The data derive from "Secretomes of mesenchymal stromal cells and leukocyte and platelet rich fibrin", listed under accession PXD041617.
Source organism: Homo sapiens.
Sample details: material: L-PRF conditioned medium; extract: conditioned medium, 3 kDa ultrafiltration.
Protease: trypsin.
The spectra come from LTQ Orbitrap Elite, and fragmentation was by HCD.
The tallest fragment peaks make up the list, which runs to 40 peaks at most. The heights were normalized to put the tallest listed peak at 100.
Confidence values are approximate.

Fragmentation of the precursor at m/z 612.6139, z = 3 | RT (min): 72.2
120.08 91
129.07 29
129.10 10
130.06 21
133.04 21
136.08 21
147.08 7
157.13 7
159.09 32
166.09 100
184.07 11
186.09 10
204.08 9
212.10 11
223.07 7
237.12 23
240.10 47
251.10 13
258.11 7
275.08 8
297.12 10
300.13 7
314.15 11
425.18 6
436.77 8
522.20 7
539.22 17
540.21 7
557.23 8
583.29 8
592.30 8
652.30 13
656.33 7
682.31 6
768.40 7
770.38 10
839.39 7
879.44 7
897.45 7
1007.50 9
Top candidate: EQGQNLARQWNNC[Carbamidomethyl]AF
Chance of being right: 0.90
Calculated monoisotopic mass: 1834.8169 Da | Matched intensity: 66% | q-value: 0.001 | Measured neutral mass: 1834.820 Da | Cleavage: one end was not made by the enzyme | Order not shown by the fragments: E1-Q2, G3-N5, L6-R8, Q9-C13
Peak assignments:
m/z 166.09: y(1)
m/z 237.12: y(2)
m/z 258.11: b(2)
m/z 557.23: b(5)
m/z 897.45: b(8)
m/z 240.10: b(2)-H2O
m/z 297.12: b(3)-H2O
m/z 425.18: b(4)-H2O
m/z 539.22: b(5)-H2O
m/z 652.30: b(6)-H2O
m/z 879.44: b(8)-H2O
m/z 1007.50: b(9)-H2O
m/z 186.09: QG internal
m/z 275.08: NC[Carbamidomethyl] internal
m/z 300.13: GQN internal
m/z 314.15: QGQ internal
m/z 120.08: imm F
m/z 133.04: imm C(cam)
m/z 159.09: imm W